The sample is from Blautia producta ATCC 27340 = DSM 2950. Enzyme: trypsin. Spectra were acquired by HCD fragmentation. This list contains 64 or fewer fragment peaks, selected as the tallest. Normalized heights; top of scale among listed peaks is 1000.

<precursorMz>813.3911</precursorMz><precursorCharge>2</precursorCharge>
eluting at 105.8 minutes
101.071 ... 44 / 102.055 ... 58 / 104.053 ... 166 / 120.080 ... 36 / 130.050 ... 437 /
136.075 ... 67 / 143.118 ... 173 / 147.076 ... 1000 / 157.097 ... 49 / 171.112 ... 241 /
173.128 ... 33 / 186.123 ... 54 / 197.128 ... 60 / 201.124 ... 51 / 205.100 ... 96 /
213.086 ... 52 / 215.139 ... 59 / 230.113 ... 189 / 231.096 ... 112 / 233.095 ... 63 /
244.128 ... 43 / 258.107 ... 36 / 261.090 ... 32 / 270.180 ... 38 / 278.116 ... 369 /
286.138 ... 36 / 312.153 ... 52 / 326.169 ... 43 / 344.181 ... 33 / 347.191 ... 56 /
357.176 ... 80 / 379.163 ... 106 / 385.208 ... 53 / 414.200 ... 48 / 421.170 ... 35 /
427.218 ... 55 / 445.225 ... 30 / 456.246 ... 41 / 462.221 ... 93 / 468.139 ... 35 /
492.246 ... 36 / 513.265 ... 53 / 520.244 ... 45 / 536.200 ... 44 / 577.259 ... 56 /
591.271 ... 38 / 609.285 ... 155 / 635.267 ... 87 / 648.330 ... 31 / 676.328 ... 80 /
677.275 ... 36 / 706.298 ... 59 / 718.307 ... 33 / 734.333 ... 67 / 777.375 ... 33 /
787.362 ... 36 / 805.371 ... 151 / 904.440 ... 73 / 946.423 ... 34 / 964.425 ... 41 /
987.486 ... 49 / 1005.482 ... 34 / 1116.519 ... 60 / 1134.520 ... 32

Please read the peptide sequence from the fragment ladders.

Neutral precursor mass: 1624.768 Da, from m/z 813.3911 at charge 2+.

y fragments, read from the C-terminus, starting with one water and one proton (19.018):
y1 147.076: +128.058 = Q
y2 278.116: +131.040 = M
y3 379.163: +101.047 = T
y4 492.246: +113.083 = L/I
From the last y ion up to MH+: 1133.53 = a gap, left open

b ladder, starting at 1.007 for a proton, read from the N-terminus:
b2 171.112: +170.105 = a gap consistent with A + V, or G + L/I
b3 270.180: +99.068 = V
b4 385.208: +115.028 = D
b5 456.246: +71.038 = A
b6 513.265: +57.019 = G
b7 676.328: +163.063 = Y
b8 805.371: +129.043 = E
b9 904.440: +99.069 = V
b10 1005.482: +101.042 = T
b11 1134.520: +129.038 = E

These steps get as far as [170.105]VDAGYEVTELTMQ, leaving the gaps open. Leu and Ile weigh the same, so both are written L.

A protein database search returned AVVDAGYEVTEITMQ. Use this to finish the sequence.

AV weighs 170.106, for the gap of 170.105.
Peptide mass: 1624.765 Da (calculated).

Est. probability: 99%
Fragment ions:
  147.08 y1
  278.12 y2
  379.16 y3
  492.25 y4
  171.11 b2
  270.18 b3
  385.21 b4
  456.25 b5
  513.27 b6
  676.33 b7
  805.37 b8
  904.44 b9
  1005.48 b10
  1134.52 b11
  130.05 y1-NH3
  261.09 y2-NH3
  787.36 b8-H2O
  987.49 b10-H2O
  1116.52 b11-H2O
  143.12 a2
  648.33 a7
  777.38 a8
  173.13 VT-CO internal
  197.13 IT-H2O internal
  201.12 VT internal
  205.10 TM-CO internal
  213.09 TE-H2O internal
  215.14 IT internal
  231.10 TE internal
  233.10 TM internal
  286.14 VDA internal
  326.17 TEI-H2O internal
  344.18 TEI internal
  421.17 AGYE internal
  445.23 TEIT internal
  101.07 Q immonium
  102.06 E immonium
  104.05 M immonium
  136.08 Y immonium